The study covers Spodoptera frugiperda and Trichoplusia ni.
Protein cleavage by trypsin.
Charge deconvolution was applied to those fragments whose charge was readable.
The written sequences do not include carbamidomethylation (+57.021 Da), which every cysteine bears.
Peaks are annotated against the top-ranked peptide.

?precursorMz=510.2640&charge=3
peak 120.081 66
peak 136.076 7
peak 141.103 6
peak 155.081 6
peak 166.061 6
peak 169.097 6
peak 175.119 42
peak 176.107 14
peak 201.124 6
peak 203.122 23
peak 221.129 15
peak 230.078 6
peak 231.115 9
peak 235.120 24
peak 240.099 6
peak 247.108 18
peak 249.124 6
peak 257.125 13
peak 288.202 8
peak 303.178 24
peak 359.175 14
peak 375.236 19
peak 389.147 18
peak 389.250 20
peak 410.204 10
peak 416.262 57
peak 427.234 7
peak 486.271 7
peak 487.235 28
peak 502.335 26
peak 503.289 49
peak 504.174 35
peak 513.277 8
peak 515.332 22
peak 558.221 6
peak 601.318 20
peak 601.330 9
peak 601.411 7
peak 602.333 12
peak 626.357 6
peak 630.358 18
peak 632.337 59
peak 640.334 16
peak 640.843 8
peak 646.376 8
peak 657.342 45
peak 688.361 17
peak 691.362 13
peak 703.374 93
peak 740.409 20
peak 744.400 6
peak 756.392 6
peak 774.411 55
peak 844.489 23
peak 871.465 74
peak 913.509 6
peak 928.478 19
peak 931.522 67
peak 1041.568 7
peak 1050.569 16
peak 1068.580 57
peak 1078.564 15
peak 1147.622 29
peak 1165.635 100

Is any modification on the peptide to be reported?
No modifications to list.

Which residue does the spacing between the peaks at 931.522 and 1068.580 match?
Spacing 137.058 -> histidine (H), residue mass 137.059.

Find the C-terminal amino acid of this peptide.
That is arginine (R).

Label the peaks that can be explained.
175.119: y1, 288.202: y2, 389.250: y3, 502.335: y4, 844.489: y7, 931.522: y8, 1068.580: y9, 1165.635: y10, 691.362: y12^2, 249.124: b2, 913.509: y8-H2O, 1050.569: y9-H2O, 1147.622: y10-H2O, 231.115: b2-H2O, 221.129: a2, 120.081: immonium F

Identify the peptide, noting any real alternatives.
FTDPHSNEVLTIR
Confidence: very strong

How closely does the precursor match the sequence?
m/z calculated: 510.2633. Resulting error: +1.3 ppm.

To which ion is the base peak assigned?
mz=1165.635; ion=y10; description=the last 10 residues (PHSNEVLTIR), charge 1+